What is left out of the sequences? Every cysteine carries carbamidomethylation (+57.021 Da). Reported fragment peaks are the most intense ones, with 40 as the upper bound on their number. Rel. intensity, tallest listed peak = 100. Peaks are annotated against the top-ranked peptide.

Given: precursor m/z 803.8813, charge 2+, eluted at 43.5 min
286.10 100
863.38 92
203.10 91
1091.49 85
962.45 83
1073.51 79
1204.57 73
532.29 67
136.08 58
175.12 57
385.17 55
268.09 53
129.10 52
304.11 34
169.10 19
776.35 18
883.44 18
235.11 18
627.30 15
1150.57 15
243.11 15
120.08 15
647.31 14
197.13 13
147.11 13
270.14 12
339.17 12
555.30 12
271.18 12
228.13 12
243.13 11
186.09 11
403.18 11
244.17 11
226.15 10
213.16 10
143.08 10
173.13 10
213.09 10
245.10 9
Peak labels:
175.12	y(1)
532.29	y(5)
647.31	y(6)
776.35	y(7)
863.38	y(8)
962.45	y(9)
1091.49	y(10)
1204.57	y(11)
304.11	b(3)
403.18	b(4)
286.10	b(3)-18
385.17	b(4)-18
627.30	b(6)-18
213.16	internal VL
243.13	internal LE
Peptide candidates:
* DSTVLEVSEDGNSVR	99%
Elemental formula: C64H107N19O29
Theoretical neutral mass: 1605.7482 Da
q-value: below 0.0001

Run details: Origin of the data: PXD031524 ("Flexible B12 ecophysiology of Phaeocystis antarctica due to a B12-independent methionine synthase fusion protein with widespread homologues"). The sample comes from Phaeocystis antarctica. The digesting enzyme was trypsin. Acquired on Q Exactive.